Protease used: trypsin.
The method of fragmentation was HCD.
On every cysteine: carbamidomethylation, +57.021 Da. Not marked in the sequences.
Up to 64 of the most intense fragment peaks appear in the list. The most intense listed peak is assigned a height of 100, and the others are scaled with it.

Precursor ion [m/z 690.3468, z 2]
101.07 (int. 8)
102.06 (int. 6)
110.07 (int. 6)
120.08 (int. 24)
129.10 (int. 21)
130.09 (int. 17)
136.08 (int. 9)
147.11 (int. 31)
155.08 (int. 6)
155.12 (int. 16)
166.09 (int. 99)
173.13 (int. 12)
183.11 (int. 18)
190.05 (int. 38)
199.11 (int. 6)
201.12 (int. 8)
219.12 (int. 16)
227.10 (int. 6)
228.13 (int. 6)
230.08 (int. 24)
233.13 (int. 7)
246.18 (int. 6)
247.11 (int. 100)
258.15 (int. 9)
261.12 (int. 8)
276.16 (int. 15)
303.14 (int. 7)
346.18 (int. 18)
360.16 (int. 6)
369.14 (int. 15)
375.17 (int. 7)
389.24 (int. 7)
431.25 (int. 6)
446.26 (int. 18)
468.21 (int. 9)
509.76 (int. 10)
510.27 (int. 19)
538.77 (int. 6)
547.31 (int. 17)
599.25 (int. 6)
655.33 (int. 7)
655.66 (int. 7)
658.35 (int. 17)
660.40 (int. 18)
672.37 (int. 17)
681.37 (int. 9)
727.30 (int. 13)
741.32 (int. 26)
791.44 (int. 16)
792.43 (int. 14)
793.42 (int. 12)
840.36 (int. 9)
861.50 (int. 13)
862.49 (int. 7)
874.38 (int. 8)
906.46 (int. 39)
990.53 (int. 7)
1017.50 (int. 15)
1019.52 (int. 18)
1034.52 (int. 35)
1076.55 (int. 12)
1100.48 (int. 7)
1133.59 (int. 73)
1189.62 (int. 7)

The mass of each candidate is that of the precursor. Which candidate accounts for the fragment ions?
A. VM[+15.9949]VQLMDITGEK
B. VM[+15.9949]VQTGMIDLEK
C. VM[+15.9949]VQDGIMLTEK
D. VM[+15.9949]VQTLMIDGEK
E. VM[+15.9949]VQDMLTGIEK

It's E: VM[+15.9949]VQDMLTGIEK.

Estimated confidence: 0.99
Annotation: 147.11 y1+ +K, 276.16 y2+ +E, 389.24 y3+ +I, 446.26 y4+ +G, 547.31 y5+ +T, 660.40 y6+ +L, 791.44 y7+ +M, 906.46 y8+ +D, 1034.52 y9+ +Q, 1133.59 y10+ +V, 247.11 b2+ +VM[+15.9949], 346.18 b3+ +V, 129.10 y1-H2O+, 130.09 y1-NH3+, 258.15 y2-H2O+, 1017.50 y9-NH3+, 183.11 b2-CH4SO+, 219.12 a2+, 658.35 parent-CH4SO++, 228.13 internal VQ, 360.16 internal DML, 375.17 internal M[+15.9949]VQ, 101.07 imm. Q, 102.06 imm. E